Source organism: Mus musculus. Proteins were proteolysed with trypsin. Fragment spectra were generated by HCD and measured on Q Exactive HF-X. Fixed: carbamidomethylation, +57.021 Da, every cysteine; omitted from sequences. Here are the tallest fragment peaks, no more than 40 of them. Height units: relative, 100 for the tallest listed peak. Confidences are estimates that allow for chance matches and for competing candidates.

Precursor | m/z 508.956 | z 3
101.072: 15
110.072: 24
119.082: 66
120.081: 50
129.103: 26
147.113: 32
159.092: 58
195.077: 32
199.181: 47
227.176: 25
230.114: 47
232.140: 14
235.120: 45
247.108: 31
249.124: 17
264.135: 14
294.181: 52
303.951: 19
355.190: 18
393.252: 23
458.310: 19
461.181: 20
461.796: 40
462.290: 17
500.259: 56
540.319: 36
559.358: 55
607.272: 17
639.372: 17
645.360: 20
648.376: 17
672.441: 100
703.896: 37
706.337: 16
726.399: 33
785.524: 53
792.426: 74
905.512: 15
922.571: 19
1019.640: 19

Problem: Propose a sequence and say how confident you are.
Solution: TQEFPHILTLIGR
ID confidence: secure

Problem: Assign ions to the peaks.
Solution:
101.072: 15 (Q immonium)
110.072: 24 (H immonium)
119.082: 66 (?)
120.081: 50 (F immonium)
129.103: 26 (?)
147.113: 32 (?)
159.092: 58 (?)
195.077: 32 (?)
199.181: 47 (?)
227.176: 25 (?)
230.114: 47 (b2+)
232.140: 14 (y2+)
235.120: 45 (?)
247.108: 31 (?)
249.124: 17 (?)
264.135: 14 (?)
294.181: 52 (?)
303.951: 19 (?)
355.190: 18 (?)
393.252: 23 (?)
458.310: 19 (y4+)
461.181: 20 (?)
461.796: 40 (y8++)
462.290: 17 (?)
500.259: 56 (?)
540.319: 36 (?)
559.358: 55 (y5+)
607.272: 17 (?)
639.372: 17 (y11-H2O++)
645.360: 20 (?)
648.376: 17 (y11++)
672.441: 100 (y6+)
703.896: 37 (y12-NH3++)
706.337: 16 (?)
726.399: 33 (?)
785.524: 53 (y7+)
792.426: 74 (?)
905.512: 15 (?)
922.571: 19 (?)
1019.640: 19 (y9+)

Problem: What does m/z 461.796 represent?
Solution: m/z 461.796 represents y8++, namely the last 8 residues (HILTLIGR), charge 2+.

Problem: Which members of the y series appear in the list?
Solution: y2, y4, y5, y6, y7, y8, y9 and y11.